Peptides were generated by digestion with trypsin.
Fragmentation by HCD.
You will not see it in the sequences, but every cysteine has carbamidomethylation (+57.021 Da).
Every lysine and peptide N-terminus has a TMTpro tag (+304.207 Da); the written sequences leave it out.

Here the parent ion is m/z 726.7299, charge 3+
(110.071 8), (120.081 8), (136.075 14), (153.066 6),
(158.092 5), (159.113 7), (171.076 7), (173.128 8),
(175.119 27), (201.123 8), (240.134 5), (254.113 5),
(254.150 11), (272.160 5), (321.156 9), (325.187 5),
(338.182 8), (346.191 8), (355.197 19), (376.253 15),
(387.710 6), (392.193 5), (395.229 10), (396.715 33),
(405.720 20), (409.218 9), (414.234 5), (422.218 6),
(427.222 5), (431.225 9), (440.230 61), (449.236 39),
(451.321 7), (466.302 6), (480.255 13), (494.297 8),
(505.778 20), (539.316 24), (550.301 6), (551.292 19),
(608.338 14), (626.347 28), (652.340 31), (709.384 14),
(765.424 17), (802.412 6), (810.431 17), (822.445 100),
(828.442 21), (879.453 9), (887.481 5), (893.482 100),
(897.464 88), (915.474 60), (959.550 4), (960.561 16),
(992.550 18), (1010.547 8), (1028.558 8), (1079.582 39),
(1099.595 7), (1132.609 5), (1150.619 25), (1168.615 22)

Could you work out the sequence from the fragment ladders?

For the precursor at m/z 726.7299 in charge state 3+, the neutral mass is 2177.168 Da.

Starting from water plus a proton (19.018), the y series reads from the C-terminus:
y1 175.119: +156.101 = R
y2 338.182: +163.063 = Y
y3 409.218: +71.036 = A
y4 480.255: +71.037 = A
y5 551.292: +71.037 = A
y6 652.340: +101.048 = T
y7 765.424: +113.084 = L/I
y8 822.445: +57.021 = G
y9 893.482: +71.037 = A
y10 992.550: +99.068 = V
y11 1079.582: +87.032 = S
y12 1150.619: +71.037 = A
From the final y ion to the whole peptide (MH+): 1027.56 = a gap (residues unknown)

For the b series, read from the N-terminus and start from a proton (1.007):
b1 376.253: +375.246 = A with the terminal +304.21
b2 539.316: +163.063 = Y
b3 626.347: +87.031 = S
b5 828.442: +202.095 = tentatively A + M, or T + T, order unknown
b6 915.474: +87.032 = S
b7 1028.558: +113.084 = L/I
b8 1099.595: +71.037 = A

Partial sequence: AYS(202.095 Da)SLASVAGLTAAAYR. Read L as L or I.

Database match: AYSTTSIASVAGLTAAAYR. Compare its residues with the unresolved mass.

TT weighs 202.095, for the gap of 202.095.
Calculated mass 2177.165 Da; observed 2177.168 Da.

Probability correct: 99%
Ion assignments: 136.08 -> imm. Y, 158.09 -> y1-NH3, 173.13 -> internal SI-CO, 175.12 -> y1, 201.12 -> internal SI, 254.15 -> internal SIA-H2O, 272.16 -> internal SIA, 321.16 -> y2-NH3, 338.18 -> y2, 376.25 -> b1, 392.19 -> y3-NH3, 409.22 -> y3, 480.26 -> y4, 539.32 -> b2, 551.29 -> y5, 608.34 -> b3-H2O, 626.35 -> b3, 652.34 -> y6, 709.38 -> b4-H2O, 765.42 -> y7, 810.43 -> b5-H2O, 822.45 -> y8, 828.44 -> b5, 887.48 -> a6, 893.48 -> y9, 897.46 -> b6-H2O, 915.47 -> b6, 992.55 -> y10, 1010.55 -> b7-H2O, 1028.56 -> b7, 1079.58 -> y11, 1099.60 -> b8, 1132.61 -> y12-H2O, 1150.62 -> y12, 1168.62 -> b9-H2O